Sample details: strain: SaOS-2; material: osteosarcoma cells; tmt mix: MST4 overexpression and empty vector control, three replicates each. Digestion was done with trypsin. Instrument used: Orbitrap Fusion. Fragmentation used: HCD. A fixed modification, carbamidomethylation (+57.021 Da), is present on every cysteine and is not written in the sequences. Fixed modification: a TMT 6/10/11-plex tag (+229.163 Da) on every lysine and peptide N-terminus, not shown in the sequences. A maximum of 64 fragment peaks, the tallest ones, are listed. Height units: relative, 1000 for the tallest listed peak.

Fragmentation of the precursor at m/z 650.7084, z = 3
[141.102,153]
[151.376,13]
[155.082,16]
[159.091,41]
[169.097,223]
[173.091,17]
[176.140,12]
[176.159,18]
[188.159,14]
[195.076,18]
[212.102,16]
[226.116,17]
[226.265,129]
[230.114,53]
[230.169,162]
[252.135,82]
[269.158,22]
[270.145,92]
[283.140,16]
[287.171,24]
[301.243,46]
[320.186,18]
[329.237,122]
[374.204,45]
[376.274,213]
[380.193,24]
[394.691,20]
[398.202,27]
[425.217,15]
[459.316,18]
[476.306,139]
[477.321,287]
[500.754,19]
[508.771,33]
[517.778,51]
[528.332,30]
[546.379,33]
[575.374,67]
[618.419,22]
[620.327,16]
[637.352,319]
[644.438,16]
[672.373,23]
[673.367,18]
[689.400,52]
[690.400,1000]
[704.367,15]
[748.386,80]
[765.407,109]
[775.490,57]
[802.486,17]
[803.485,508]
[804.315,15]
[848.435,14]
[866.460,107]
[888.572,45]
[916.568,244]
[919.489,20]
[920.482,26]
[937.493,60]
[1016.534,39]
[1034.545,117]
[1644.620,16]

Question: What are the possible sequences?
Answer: {"VFVDLLPATQCTK": "99%"}

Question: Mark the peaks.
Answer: PA-CO internal = 141.102, AT-H2O internal = 155.082, PA internal = 169.097, AT internal = 173.091, TQ-H2O internal = 212.102, TQ internal = 230.114, intact tag = 230.169, PAT-H2O internal = 252.135, PAT internal = 270.145, a1 = 301.243, b1 = 329.237, y4-H2O^2 = 374.204, y1 = 376.274, PATQ internal = 398.202, y5-NH3^2 = 425.217, y2-H2O = 459.316, b2 = 476.306, y2 = 477.321, y7-H2O^2 = 508.771, y7^2 = 517.778, b3 = 575.374, y3-NH3 = 620.327, y3 = 637.352, b4 = 690.400, y4-NH3 = 748.386, y4 = 765.407, a5 = 775.490, b5 = 803.485, y5 = 866.460, a6 = 888.572, b6 = 916.568, y6-H2O = 919.489, y6 = 937.493, y7-H2O = 1016.534, y7 = 1034.545

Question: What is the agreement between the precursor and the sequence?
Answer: From the calculated m/z, 650.7093, an error of -1.4 ppm follows.

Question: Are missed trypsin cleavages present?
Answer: It has none.

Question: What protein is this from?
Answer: N-alpha-acetyltransferase 25, NatB auxiliary subunit (NAA25, Q14CX7), residues 371 to 383.

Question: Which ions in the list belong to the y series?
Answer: y1, y2, y3, y4, y5, y6 and y7.